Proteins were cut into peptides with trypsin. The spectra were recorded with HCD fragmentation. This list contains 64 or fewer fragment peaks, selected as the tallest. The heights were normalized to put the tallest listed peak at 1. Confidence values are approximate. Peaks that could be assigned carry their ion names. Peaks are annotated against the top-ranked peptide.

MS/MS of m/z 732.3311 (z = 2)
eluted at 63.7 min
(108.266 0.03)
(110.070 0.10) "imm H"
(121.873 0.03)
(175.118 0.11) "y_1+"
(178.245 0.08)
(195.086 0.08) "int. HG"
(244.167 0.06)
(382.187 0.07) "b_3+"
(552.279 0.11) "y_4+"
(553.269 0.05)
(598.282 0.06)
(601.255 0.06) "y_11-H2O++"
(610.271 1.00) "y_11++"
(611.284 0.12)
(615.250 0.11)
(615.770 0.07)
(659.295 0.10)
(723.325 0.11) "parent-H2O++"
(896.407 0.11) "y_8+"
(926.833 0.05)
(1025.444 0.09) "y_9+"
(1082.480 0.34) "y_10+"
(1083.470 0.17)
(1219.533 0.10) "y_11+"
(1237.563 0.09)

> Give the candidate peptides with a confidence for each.
* FPHGESAADVYDR 99%

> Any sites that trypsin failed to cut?
Zero missed sites.

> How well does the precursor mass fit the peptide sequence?
A theoretical m/z of 732.3311 puts the error at 0.0 ppm.